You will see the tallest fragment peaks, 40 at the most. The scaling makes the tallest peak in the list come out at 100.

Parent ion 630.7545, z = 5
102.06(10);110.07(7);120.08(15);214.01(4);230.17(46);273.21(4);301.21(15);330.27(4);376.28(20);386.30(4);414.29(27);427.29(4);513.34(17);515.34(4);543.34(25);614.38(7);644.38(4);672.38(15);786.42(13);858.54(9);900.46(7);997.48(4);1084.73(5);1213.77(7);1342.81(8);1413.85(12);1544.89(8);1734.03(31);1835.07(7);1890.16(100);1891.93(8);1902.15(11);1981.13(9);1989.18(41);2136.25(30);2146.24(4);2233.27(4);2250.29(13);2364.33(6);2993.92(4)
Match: (tmt)-AIEENNNFSK(tmt)MAEEK(tmt)LTHK(tmt) (0.99)
Modifications: a TMT 6/10/11-plex tag on the N-terminus, a TMT 6/10/11-plex tag on K10, a TMT 6/10/11-plex tag on K15 and a TMT 6/10/11-plex tag on K19
Chemical formula: C127[13C]16H233N31[15N]4O41S
Error: -0.0 ppm
Share of listed intensity explained: 68%
From protein: Stathmin (STMN1, P16949)
Residues: 86-104
Residues the ladder does not order: K15-L16
Peak annotations:
376.28	y_1
513.34	y_2
614.38	y_3
1084.73	y_5
1213.77	y_6
1342.81	y_7
1413.85	y_8
1544.89	y_9
1902.15	y_10
1989.18	y_11
2136.25	y_12
2250.29	y_13
2364.33	y_14
301.21	b_1
414.29	b_2
543.34	b_3
672.38	b_4
786.42	b_5
900.46	b_6
2233.27	y_13-NH3
997.48	b_7-NH3
273.21	a_1
386.30	a_2
515.34	a_3
644.38	a_4
102.06	E immonium
110.07	H immonium
120.08	F immonium
230.17	cleaved tag

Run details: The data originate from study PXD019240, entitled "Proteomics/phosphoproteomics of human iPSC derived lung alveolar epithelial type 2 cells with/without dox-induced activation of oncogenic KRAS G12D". In terms of species, the sample is from Homo sapiens. Sample details: strain: iPSC line with NKX2-1 GFP and SFTPC tdTomato reporters; material: iPSC-derived alveolar epithelial type 2 cells; genotype: doxycycline-inducible KRAS G12D in AAVS1; extract: whole proteome; tmt mix: doxycycline vs vehicle. Proteolysis was carried out with trypsin. The mass spectrometer was Q Exactive HF-X. Where isotope peaks gave a fragment's charge, it was converted to its singly charged m/z.